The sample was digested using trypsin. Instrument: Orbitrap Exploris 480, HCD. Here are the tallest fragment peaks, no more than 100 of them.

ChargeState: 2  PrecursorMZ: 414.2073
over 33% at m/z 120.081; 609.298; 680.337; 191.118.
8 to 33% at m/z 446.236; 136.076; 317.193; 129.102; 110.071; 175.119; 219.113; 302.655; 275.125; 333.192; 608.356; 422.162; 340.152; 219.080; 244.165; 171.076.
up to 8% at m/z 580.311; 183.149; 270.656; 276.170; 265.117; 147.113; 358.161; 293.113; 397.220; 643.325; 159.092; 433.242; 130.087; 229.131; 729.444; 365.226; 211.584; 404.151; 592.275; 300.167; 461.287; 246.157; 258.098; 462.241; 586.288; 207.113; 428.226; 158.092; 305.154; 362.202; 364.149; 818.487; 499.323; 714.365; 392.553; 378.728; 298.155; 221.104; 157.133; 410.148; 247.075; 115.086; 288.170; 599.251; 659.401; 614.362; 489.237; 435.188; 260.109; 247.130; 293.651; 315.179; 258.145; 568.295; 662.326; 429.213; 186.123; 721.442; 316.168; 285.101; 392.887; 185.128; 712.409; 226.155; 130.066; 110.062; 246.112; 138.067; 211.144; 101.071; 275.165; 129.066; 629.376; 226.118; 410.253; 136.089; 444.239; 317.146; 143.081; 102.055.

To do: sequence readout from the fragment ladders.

In neutral form, the 2+ precursor at m/z 414.2073 has a mass of 826.400 Da.

y series, read from the C-terminus, beginning at water plus a proton (19.018):
y1 175.119: +156.101 = R
y2 246.157: +71.038 = A
y3 317.193: +71.036 = A
y4 446.236: +129.043 = E
y5 609.298: +163.062 = Y
y6 680.337: +71.039 = A
Subtracting the last y ion from MH+: 147.07 = F

Peptide: FAYEAAR | calculated mass: 826.397 Da.

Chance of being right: 0.99
Assigned peaks: 102.055 imm. E | 115.086 int(AA-CO) | 120.081 imm. F | 136.076 imm. Y | 143.081 int(AA) | 158.092 y1-NH3 | 175.119 y1 | 191.118 a2 | 219.113 b2 | 229.131 y2-NH3 | 246.157 y2 | 265.117 int(YE-CO) | 293.113 int(YE) | 300.167 y3-NH3 | 305.154 y5^2 | 317.193 y3 | 364.149 int(AYE) | 428.226 y4-H2O | 429.213 y4-NH3 | 435.188 int(AYEA) | 446.236 y4 | 592.275 y5-NH3 | 609.298 y5 | 662.326 y6-H2O | 680.337 y6
Likely also present: HHM(ox)PIFKWK (3+), giving 147.113 y1 | 275.125 b2 | 333.192 y2 | 422.162 b3 | 461.287 y3 | 608.356 y4 | 721.442 y5